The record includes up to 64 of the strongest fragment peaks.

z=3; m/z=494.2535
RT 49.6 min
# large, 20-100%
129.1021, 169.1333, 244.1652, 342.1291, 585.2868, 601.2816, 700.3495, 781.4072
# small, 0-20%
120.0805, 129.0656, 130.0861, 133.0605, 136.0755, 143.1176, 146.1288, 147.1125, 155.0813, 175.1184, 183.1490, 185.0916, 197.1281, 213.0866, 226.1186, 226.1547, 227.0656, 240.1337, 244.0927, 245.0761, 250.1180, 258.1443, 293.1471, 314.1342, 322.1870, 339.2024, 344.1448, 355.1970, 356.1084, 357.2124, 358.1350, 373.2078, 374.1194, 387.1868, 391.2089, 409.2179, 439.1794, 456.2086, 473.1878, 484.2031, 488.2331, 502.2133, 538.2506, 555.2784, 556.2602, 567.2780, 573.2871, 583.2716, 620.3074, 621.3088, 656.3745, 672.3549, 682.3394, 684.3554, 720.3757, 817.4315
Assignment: KEEDVVPVPDEPK - high
Elemental formula: C65H105N15O24
Share of listed intensity explained: 83%
Measured neutral mass: 1479.739 Da
Residues whose order the peaks leave open: K1-E2
Fragment matches: 129.1021 [y1-18], 130.0861 [y1-17], 147.1125 [y1], 169.1333 [internal-VP-28], 185.0916 [b3-18(2+)], 197.1281 [internal-VP], 213.0866 [internal-PD], 226.1547 [y2-18], 227.0656 [internal-ED-18], 240.1337 [b2-18], 244.1652 [y2], 245.0761 [internal-ED], 258.1443 [b2], 293.1471 [y5(2+)], 342.1291 [internal-PDE], 344.1448 [internal-EDV], 355.1970 [y3-18], 356.1084 [internal-EED-18], 373.2078 [y3], 374.1194 [internal-EED], 387.1868 [b3], 391.2089 [y7(2+)], 439.1794 [internal-PDEP], 473.1878 [internal-EEDV], 484.2031 [b4-18], 488.2331 [y4], 502.2133 [b4], 538.2506 [internal-PVPDE], 567.2780 [y5-18], 573.2871 [a5], 583.2716 [b5-18], 585.2868 [y5], 601.2816 [b5], 672.3549 [a6], 682.3394 [b6-18], 684.3554 [y6], 700.3495 [b6], 781.4072 [y7]

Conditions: Biological source: Marchantia polymorpha. Peptides were generated by digestion with trypsin. Instrument and fragmentation method: Orbitrap Exploris 480, HCD.